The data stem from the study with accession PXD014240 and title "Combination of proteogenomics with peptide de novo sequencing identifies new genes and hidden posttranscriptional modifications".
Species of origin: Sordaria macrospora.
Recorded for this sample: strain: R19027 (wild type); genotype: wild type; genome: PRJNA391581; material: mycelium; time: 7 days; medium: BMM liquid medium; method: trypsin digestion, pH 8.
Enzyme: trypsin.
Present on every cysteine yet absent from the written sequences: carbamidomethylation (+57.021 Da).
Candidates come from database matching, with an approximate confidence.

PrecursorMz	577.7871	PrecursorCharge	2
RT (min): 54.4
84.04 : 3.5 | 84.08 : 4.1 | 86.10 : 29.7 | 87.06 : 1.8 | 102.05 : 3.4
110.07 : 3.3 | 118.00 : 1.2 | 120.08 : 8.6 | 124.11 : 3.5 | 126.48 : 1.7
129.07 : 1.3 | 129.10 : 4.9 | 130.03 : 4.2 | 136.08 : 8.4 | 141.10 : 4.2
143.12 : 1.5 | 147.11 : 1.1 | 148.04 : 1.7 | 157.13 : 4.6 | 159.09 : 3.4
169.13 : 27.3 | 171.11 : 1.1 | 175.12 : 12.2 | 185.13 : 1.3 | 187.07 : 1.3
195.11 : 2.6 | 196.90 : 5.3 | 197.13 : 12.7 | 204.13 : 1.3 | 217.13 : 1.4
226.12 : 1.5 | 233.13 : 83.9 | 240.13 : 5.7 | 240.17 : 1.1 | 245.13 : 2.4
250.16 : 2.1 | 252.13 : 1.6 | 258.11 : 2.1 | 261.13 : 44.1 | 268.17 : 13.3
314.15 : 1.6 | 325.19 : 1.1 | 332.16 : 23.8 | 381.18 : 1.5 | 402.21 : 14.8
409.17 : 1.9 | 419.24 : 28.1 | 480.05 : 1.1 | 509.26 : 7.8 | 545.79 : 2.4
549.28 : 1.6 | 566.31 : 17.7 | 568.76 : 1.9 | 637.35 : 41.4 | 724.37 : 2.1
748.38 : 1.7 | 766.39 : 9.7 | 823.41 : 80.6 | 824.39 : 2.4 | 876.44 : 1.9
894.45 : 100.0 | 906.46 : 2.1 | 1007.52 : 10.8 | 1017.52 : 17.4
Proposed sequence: M(+15.99)LAGEAFPFR
How sure: 0.99
Other possibilities: none
Mods: oxidation on M1
Chemical formula: C53H79N13O14S
Monoisotopic mass: 1153.5590 Da
Matched intensity: 81%
Bond coverage: 8 of 9
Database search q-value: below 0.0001
Measured neutral mass: 1153.560 Da
Order not fixed by the main ion series: P8-F9
Assignments: 84.04 is imm(E-H2O); 86.10 is imm(L/I); 102.05 is imm(E); 120.08 is imm(F); 129.07 is internal AG; 157.13 is internal LA-CO; 175.12 is y_1; 185.13 is internal LA; 187.07 is internal GE; 197.13 is b_2-CH4SO; 217.13 is internal FP-CO; 233.13 is a_2; 245.13 is internal FP; 258.11 is internal AGE; 261.13 is b_2; 268.17 is b_3-CH4SO; 314.15 is b_3-H2O; 325.19 is b_4-CH4SO; 332.16 is b_3; 402.21 is y_3-NH3; 419.24 is y_3; 545.79 is prec-CH4SO++; 549.28 is y_4-NH3; 566.31 is y_4; 637.35 is y_5; 748.38 is y_6-H2O; 766.39 is y_6; 823.41 is y_7; 876.44 is y_8-H2O; 894.45 is y_8; 1007.52 is y_9